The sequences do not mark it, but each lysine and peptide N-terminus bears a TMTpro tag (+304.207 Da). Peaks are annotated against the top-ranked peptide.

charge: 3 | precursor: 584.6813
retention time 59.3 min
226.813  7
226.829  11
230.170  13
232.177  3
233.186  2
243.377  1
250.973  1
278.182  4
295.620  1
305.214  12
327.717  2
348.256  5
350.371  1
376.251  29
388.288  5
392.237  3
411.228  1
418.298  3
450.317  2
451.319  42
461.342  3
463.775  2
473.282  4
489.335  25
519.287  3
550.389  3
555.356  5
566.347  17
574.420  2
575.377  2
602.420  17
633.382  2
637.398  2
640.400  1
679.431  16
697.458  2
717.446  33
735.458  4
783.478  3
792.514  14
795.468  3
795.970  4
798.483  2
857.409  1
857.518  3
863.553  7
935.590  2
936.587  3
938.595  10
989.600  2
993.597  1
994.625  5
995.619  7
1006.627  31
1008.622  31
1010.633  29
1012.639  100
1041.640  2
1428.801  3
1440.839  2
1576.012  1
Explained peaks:
y1 +K: 451.319
y2 +V: 550.389
y3 +F: 697.458
b1 +L: 418.298
b2 +H: 555.356
b2++: 278.182
b3++ +V: 327.717
b4++ +E: 392.237
b7-H2O++: 519.287
whole tag: 305.214
ID: LHVEGNTFVK - 0.90
Modified residues: only the fixed ones | Calculated mass: 1751.0227 Da | Intensity explained: 14% | Bonds covered: 7 of 9 | From protein: Cell wall surface anchor family protein (Bd1712, Q6MMC4) | Residues: 1143-1152 | Precursor neutral mass: 1751.022 Da | Order not fixed by the main ion series: G5-T7

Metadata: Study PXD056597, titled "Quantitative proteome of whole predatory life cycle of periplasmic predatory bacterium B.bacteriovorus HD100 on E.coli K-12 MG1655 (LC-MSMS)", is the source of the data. Sample species: Bdellovibrio bacteriovorus HD100. Experimental condition: strain: HD100 and K-12 MG1655; material: cell pellet; genotype: wild type; medium: Ca/HEPES buffer. For digestion, trypsin was used. What were the spectra measured on? Orbitrap Fusion Lumos.